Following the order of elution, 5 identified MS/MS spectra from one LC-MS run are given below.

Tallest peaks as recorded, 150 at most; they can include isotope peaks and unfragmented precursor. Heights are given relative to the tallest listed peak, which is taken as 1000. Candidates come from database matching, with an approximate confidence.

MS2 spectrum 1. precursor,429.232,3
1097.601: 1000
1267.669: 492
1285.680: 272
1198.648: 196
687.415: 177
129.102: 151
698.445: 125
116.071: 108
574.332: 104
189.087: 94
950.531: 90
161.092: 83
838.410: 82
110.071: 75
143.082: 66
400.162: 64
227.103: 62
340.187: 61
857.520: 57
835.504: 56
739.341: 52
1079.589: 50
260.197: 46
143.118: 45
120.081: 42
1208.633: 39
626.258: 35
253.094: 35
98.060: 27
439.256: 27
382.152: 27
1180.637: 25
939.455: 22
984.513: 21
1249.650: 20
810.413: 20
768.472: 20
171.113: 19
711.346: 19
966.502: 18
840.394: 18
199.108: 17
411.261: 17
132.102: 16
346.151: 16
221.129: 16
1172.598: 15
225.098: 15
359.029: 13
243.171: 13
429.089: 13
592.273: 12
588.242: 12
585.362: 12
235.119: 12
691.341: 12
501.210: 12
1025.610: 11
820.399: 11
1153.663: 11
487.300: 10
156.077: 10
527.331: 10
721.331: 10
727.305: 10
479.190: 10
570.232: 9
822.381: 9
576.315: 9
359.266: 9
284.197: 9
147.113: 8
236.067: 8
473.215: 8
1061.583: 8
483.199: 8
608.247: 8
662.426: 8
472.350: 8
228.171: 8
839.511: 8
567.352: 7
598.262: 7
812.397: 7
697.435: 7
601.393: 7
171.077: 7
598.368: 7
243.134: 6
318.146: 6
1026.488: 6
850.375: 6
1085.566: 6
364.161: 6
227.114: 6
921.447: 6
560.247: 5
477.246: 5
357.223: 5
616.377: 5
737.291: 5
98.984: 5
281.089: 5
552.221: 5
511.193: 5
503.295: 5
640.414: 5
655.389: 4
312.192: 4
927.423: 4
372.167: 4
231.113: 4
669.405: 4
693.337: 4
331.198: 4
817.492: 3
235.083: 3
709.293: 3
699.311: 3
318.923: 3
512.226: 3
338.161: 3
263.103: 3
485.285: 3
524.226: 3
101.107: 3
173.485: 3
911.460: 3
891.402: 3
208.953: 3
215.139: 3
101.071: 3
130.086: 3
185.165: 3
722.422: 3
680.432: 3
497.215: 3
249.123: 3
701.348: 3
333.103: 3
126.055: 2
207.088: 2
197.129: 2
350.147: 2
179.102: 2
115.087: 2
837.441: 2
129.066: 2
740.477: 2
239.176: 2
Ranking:
1. STFDHPELVKL	very strong, 99%
Theoretical neutral mass: 1284.6714 Da
Protein match: T-complex protein 1 subunit beta (CCT2, P78371)
Labelled peaks:
1097.601: y9
1285.680: prec
1198.648: y10
698.445: y6
189.087: b2
950.531: y8
161.092: a2
110.071: imm H
400.162: int. FDH
227.103: int. PE
340.187: int. PEL
835.504: y7
1079.589: y9-H2O
260.197: y2
120.081: imm F
253.094: int. DH
439.256: int. PELV
1180.637: y10-H2O
199.108: int. PE-CO
132.102: y1
346.151: int. HPE-H2O
221.129: int. TF-CO
225.098: int. DH-CO
243.171: y2-NH3
588.242: b5
235.119: int. HP
501.210: int. TFDH
479.190: int. DHPE
570.232: b5-H2O
359.266: y3
472.350: y4
228.171: int. VK
567.352: int. PELVK
601.393: y5
171.077: b2-H2O
243.134: int. EL
318.146: b3-H2O
1026.488: b9
364.161: int. HPE
560.247: a5
477.246: int. HPEL
927.423: b8
231.113: int. TF-H2O
817.492: y7-H2O
263.103: int. FD
101.107: imm K
215.139: int. EL-CO
680.432: y6-H2O
497.215: int. FDHP
249.123: int. TF
350.147: int. DHP
Another precursor seems to contribute: GLLSRLGAA/2 at m/z 429.26, with b2 171.113, b3 284.197, y4 331.198, y5 487.300, b5 527.331, y6 574.332, b6 640.414, y7 687.415, b7 697.435, b8 768.472

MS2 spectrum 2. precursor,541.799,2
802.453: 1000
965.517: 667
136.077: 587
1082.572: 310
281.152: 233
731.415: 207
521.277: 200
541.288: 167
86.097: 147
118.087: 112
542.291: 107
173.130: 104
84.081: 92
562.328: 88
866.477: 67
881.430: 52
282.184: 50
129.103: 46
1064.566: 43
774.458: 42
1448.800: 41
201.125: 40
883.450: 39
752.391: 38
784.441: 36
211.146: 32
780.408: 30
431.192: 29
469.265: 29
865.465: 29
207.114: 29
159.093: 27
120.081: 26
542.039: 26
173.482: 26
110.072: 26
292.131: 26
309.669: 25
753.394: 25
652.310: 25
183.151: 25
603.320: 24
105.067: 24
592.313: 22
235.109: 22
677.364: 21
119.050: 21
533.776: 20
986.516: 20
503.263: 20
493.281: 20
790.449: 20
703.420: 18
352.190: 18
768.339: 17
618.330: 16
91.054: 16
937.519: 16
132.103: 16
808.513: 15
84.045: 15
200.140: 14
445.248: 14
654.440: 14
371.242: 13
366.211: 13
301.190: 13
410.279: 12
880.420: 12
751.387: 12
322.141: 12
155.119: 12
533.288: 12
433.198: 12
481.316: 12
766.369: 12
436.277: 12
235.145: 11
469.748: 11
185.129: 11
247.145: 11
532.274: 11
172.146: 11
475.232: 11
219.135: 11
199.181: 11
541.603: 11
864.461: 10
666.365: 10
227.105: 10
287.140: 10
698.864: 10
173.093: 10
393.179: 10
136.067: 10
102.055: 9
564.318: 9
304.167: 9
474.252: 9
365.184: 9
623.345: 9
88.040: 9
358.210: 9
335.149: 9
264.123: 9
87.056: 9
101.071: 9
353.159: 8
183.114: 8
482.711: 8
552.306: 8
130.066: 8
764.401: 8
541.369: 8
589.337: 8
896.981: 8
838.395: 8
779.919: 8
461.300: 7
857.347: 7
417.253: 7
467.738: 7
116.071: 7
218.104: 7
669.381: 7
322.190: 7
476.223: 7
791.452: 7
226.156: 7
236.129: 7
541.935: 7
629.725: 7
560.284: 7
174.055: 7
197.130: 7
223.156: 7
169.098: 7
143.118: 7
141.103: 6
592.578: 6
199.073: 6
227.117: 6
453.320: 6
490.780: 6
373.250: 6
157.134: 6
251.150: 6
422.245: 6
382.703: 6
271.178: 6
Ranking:
1. KATGYPLAYV	very strong, 99%
Theoretical neutral mass: 1081.5808 Da
Protein match: Multifunctional protein CAD (CAD, P27708)
Labelled peaks:
802.453: b8
965.517: b9
136.077: imm Y
281.152: y2
731.415: b7
521.277: b5
86.097: imm L/I
118.087: y1
84.081: imm K-NH3
562.328: y5
282.184: int. PLA
774.458: a8
784.441: b8-H2O
211.146: int. PL
207.114: int. AY-CO
309.669: b6(2+)
183.151: int. PL-CO
235.109: int. AY
503.263: b5-H2O
493.281: a5
703.420: a7
352.190: y3
618.330: b6
937.519: a9
200.140: b2
445.248: int. YPLA
366.211: b7(2+)
301.190: b3
322.141: int. TGY
533.288: prec-NH3(2+)
185.129: int. LA
172.146: a2
173.093: int. AT
393.179: int. ATGY
474.252: b9-H2O(2+)
358.210: b4
183.114: b2-NH3
157.134: int. LA-CO

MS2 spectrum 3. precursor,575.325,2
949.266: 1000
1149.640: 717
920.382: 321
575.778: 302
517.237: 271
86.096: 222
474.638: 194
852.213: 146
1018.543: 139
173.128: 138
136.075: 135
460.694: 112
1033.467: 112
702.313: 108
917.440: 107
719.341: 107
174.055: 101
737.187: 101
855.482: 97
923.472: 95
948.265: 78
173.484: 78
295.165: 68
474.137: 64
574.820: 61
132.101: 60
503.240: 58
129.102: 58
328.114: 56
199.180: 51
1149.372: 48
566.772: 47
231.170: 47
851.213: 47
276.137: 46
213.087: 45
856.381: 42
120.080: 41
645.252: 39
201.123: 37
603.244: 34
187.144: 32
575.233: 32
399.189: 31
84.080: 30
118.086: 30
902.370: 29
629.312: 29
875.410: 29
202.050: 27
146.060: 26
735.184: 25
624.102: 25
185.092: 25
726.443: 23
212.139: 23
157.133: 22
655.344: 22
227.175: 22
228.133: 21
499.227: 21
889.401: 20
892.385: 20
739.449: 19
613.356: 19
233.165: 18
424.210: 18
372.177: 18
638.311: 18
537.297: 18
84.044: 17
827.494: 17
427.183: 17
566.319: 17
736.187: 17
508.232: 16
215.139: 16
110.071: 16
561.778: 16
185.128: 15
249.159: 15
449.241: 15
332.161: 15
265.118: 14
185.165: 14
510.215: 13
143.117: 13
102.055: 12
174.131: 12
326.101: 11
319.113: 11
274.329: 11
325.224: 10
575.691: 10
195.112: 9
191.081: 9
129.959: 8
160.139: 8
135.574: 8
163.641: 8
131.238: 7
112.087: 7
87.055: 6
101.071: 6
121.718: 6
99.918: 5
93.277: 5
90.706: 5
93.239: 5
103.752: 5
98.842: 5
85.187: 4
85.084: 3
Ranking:
1. IIKEEIEYL	very strong, 98%
Theoretical neutral mass: 1148.6329 Da
Protein match: Sorting nexin-30 (SNX30, Q5VWJ9)
Labelled peaks:
1149.640: prec
86.096: imm L/I
1018.543: b8
136.075: imm Y
855.482: b7
923.472: y7
295.165: y2
132.101: y1
199.180: a2
84.080: imm K-NH3
726.443: b6
227.175: b2
613.356: b5
424.210: y3
537.297: y4
84.044: imm E-H2O
566.319: prec-H2O(2+)
102.055: imm E
85.084: imm K-NH3 M+1

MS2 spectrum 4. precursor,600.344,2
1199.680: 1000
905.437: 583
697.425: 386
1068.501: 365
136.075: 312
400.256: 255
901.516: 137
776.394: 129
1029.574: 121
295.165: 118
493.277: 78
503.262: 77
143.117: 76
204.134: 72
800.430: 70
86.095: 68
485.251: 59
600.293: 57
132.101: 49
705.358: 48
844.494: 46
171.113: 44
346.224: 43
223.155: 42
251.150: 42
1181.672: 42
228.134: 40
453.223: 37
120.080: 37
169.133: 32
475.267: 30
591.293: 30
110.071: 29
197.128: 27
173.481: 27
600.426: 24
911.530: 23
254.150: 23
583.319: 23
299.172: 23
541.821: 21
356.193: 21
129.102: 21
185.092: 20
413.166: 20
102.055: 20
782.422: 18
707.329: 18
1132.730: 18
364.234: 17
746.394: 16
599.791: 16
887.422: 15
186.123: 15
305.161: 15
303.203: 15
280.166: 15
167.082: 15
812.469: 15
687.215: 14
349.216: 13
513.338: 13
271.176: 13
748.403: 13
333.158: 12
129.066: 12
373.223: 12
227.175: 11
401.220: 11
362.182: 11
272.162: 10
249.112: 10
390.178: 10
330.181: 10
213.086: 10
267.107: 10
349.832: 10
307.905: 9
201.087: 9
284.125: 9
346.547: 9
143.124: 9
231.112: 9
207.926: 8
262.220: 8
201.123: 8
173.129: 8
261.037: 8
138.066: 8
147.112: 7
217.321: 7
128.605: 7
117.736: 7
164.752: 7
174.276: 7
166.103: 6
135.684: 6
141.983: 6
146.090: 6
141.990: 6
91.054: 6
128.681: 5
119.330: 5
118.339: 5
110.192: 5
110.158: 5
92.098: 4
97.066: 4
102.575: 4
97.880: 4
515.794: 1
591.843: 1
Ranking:
1. GLGAGFPSIPVGK	very strong, 99%
Theoretical neutral mass: 1198.6710 Da
Protein match: Protein LSM14 homolog B (LSM14B, Q9BX40)
Labelled peaks:
1199.680: prec
697.425: y7
400.256: y4
901.516: y9
1029.574: y11
503.262: b6
143.117: a2
204.134: y2
800.430: b9
86.095: imm L/I
485.251: b6-H2O
844.494: y8
171.113: b2
228.134: b3
120.080: imm F
475.267: a6
254.150: int. PVG
299.172: b4
356.193: b5
129.102: y1-H2O
782.422: b9-H2O
186.123: y2-H2O
303.203: y3
349.216: y7(2+)
513.338: y5
271.176: a4
333.158: int. GAGF
147.112: y1

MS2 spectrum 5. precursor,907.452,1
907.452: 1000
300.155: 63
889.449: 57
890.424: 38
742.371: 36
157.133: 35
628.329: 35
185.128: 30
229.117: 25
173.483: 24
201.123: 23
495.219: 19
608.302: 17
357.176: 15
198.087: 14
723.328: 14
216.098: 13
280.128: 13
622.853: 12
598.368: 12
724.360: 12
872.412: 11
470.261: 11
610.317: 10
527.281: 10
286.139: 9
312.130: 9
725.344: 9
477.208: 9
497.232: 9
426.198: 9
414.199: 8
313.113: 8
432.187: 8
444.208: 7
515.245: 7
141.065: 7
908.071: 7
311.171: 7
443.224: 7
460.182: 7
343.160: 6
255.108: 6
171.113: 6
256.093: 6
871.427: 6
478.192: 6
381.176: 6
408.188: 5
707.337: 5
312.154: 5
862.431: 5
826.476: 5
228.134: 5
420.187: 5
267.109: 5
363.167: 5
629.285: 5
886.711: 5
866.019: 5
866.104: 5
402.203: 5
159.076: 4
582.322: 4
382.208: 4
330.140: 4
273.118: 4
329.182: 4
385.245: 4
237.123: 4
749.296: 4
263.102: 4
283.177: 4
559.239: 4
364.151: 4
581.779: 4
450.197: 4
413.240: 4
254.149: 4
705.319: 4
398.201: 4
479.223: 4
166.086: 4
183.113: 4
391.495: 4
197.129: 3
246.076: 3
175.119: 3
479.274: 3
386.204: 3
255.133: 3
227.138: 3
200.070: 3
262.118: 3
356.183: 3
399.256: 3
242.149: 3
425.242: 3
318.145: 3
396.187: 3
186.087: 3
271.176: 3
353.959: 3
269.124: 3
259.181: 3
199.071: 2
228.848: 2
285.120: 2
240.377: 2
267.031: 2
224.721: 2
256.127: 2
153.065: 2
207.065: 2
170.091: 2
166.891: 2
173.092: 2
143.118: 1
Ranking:
1. ALDLGGTNF	very strong, 99%
Theoretical neutral mass: 906.4447 Da
Labelled peaks:
907.452: prec
300.155: b3
890.424: prec-NH3
742.371: b8
157.133: a2
628.329: b7
185.128: b2
229.117: int. LD
201.123: int. LD-CO
495.219: y5
608.302: y6
198.087: int. TN-H2O
723.328: y7
216.098: int. TN
280.128: y2
724.360: b8-H2O
470.261: b5
610.317: b7-H2O
527.281: b6
286.139: int. DLG
725.344: b8-NH3
477.208: y5-H2O
141.065: int. GT-H2O
343.160: int. DLGG
255.108: int. GTN-H2O
171.113: int. LG
478.192: y5-NH3
381.176: y3
228.134: int. LGG
420.187: y4-H2O
363.167: y3-H2O
159.076: int. GT
330.140: int. GGTN
273.118: int. GTN
329.182: int. LGGT
385.245: a4
413.240: b4
705.319: y7-H2O
166.086: y1
262.118: y2-H2O
143.118: int. LG-CO

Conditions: Organism(s): Homo sapiens. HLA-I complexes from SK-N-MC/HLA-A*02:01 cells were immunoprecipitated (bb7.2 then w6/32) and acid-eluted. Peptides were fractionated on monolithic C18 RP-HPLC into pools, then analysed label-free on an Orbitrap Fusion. Sample details: run type: fraction series; strain: SK-N-MC expressing HLA-A*02:01; material: cells; health: Ewing sarcoma; treatment: untreated; extract: HLA class I peptides (bb7.2 immunoprecipitation); fraction: 3. Protease digestion: not performed. The instrument in this experiment was Orbitrap Fusion.